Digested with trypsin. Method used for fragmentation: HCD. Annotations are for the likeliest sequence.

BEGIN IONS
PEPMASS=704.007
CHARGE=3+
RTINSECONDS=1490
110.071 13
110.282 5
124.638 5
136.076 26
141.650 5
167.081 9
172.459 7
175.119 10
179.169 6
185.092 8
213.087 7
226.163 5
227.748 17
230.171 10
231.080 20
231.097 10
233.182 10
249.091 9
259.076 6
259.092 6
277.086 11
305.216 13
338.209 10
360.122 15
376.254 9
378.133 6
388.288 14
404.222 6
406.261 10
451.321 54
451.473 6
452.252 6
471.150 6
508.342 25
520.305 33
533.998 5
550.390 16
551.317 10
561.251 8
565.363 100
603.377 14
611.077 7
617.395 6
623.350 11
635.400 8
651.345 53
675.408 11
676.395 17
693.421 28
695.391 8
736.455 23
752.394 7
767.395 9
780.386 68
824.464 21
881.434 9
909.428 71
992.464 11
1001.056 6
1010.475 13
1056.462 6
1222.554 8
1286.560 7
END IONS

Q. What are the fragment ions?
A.
213.087 → int(TE-H2O)
226.163 → y1^2
231.080 → int(M(ox)T-H2O)
231.097 → int(TE)
249.091 → int(M(ox)T)
259.076 → int(EM(ox)-H2O)
259.092 → int(EE)
277.086 → int(EM(ox))
305.216 → tag ion
360.122 → int(EM(ox)T-H2O)
378.133 → int(EM(ox)T)
404.222 → y5-NH3^2
406.261 → b1
451.321 → y1
508.342 → y2
520.305 → b2
565.363 → y3
623.350 → a3
651.345 → b3
675.408 → y4-H2O
676.395 → y4-NH3
693.421 → y4
752.394 → a4
780.386 → b4
824.464 → y5
881.434 → a5
909.428 → b5
992.464 → b6-CH4SO
1056.462 → b6
1222.554 → b8-CH4SO
1286.560 → b8

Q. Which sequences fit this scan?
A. (tmtpro)-TNMEEM(ox)TEMQGGK(tmtpro), probability 0.99

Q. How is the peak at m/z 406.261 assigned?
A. m/z 406.261 is due to b1, that is, the first residue (T), charge 1+.

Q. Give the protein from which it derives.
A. Protein ECT2 (ECT2, Q9H8V3), residues 287 to 299.